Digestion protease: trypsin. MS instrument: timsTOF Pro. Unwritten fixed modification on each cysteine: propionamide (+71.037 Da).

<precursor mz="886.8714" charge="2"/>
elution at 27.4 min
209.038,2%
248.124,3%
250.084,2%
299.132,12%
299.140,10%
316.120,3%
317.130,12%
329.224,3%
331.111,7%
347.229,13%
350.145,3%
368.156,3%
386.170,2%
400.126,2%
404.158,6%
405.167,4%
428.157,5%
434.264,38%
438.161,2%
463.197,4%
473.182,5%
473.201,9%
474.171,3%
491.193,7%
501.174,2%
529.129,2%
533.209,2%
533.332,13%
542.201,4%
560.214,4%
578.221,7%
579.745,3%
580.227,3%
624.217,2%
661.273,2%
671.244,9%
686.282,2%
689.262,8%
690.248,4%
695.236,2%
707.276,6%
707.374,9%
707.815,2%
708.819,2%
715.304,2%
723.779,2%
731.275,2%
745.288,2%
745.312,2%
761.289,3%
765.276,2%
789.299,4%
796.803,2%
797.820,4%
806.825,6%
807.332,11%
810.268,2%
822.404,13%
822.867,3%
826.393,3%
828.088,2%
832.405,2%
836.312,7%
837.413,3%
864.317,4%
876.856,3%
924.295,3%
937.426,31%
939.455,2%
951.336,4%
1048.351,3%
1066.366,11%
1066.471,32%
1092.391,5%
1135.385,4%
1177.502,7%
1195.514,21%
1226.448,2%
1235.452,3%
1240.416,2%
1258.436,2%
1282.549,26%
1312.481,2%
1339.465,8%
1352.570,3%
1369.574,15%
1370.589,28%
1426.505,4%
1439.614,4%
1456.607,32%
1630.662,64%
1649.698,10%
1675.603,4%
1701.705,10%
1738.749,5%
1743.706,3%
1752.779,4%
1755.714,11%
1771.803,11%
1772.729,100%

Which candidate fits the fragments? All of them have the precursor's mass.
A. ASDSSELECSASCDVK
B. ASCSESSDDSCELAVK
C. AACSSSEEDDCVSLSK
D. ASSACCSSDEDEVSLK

C fits best.

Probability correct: 99%
Peak identities: 317.130 b3, 329.224 y3-H2O, 347.229 y3, 404.158 b4, 434.264 y4, 463.197 a5, 473.182 b5-H2O, 491.193 b5, 533.332 y5, 560.214 b6-H2O, 578.221 b6, 689.262 b7-H2O, 707.276 b7, 707.374 y6, 806.825 y14-H2O^2, 807.332 y14-NH3^2, 822.404 y7, 836.312 b8, 937.426 y8, 951.336 b9, 1048.351 b10-H2O, 1066.366 b10, 1066.471 y9, 1177.502 y10-H2O, 1195.514 y10, 1240.416 b11, 1282.549 y11, 1339.465 b12, 1352.570 y12-NH3, 1369.574 y12, 1426.505 b13, 1456.607 y13, 1630.662 y14, 1701.705 y15, 1772.729 parent